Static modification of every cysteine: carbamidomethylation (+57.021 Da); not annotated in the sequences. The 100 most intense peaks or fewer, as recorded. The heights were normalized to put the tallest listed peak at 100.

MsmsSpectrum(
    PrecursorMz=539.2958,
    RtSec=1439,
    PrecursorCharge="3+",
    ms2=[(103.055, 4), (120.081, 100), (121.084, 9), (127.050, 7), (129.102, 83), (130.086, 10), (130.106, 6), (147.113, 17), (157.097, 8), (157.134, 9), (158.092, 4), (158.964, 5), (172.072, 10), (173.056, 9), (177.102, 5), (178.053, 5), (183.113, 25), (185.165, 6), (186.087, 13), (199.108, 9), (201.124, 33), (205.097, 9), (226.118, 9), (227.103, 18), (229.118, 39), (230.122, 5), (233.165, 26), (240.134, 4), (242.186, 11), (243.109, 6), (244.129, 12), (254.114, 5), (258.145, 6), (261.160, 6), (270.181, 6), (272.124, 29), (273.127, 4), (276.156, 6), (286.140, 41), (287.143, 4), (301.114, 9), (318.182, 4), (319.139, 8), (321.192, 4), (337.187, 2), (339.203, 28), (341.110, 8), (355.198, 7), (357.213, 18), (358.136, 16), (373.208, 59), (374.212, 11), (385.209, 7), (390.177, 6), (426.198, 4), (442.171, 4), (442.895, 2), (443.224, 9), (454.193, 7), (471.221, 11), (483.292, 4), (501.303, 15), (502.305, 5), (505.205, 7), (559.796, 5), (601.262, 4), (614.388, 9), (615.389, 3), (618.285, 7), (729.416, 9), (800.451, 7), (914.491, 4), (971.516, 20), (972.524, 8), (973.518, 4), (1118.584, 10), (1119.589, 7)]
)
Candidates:
1. LDGVIFGNADLKPEK	99%
Modifications: none | Chemical formula: C73H118N18O23 | Calculated monoisotopic mass: 1614.8617 Da | Mass error: +2.4 ppm | Matched intensity: 80% | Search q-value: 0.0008
Assignments: 147.113 = y1 +K, 276.156 = y2 +E, 373.208 = y3 +P, 501.303 = y4 +K, 614.388 = y5 +L, 729.416 = y6 +D, 800.451 = y7 +A, 914.491 = y8 +N, 971.516 = y9 +G, 1118.584 = y10 +F, 559.796 = y10^2, 229.118 = b2 +LD, 286.140 = b3 +G, 385.209 = b4 +V, 129.102 = y1-H2O, 130.086 = y1-NH3, 355.198 = y3-H2O, 483.292 = y4-H2O, 201.124 = a2, 258.145 = a3, 357.213 = a4, 157.097 = internal GV, 158.092 = internal NA-CO, 172.072 = internal GN, 173.056 = internal DG, 177.102 = internal FG-CO, 186.087 = internal NA, 199.108 = internal PE-CO, 205.097 = internal FG, 227.103 = internal PE, 233.165 = internal IF-CO, 242.186 = internal LK, 243.109 = internal GNA, 261.160 = internal IF, 270.181 = internal GVI, 272.124 = internal DGV, 301.114 = internal NAD, 318.182 = internal IFG, 319.139 = internal FGN, 358.136 = internal GNAD, 390.177 = internal FGNA, 120.081 = immonium F, 121.084 = immonium F isotope, 130.106 = y1-H2O isotope, 230.122 = b2 isotope, 273.127 = internal DGV isotope, 287.143 = b3 isotope, 374.212 = y3 isotope, 502.305 = y4 isotope, 615.389 = y5 isotope, 972.524 = y9 isotope, 1119.589 = y10 isotope

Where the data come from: Protease: trypsin. Mass spectrometer used: Q Exactive.